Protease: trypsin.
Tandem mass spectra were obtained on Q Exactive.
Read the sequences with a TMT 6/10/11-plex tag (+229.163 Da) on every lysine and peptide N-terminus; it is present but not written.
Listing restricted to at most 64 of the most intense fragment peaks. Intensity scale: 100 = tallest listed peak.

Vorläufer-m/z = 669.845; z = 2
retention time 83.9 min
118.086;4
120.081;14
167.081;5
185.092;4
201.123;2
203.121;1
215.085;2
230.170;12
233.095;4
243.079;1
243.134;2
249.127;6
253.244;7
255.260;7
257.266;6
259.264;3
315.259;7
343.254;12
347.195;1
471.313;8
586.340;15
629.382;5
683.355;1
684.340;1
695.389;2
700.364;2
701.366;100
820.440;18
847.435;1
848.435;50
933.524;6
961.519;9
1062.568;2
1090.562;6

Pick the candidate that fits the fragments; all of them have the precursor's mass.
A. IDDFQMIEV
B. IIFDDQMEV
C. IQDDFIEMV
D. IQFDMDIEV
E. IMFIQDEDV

C, i.e. IQDDFIEMV. Number of matched b and y ions: 3 for A, 3 for B, 9 for C, 3 for D and 2 for E.

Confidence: 99%
Marked peaks:
| m/z | ion |
|---|---|
| 118.086 | y1 |
| 120.081 | imm(F) |
| 230.170 | whole tag |
| 243.134 | int(IE) |
| 249.127 | y2 |
| 315.259 | a1 |
| 343.254 | b1 |
| 471.313 | b2 |
| 586.340 | b3 |
| 683.355 | b4-H2O |
| 684.340 | b4-NH3 |
| 701.366 | b4 |
| 820.440 | a5 |
| 848.435 | b5 |
| 933.524 | a6 |
| 961.519 | b6 |
| 1062.568 | a7 |
| 1090.562 | b7 |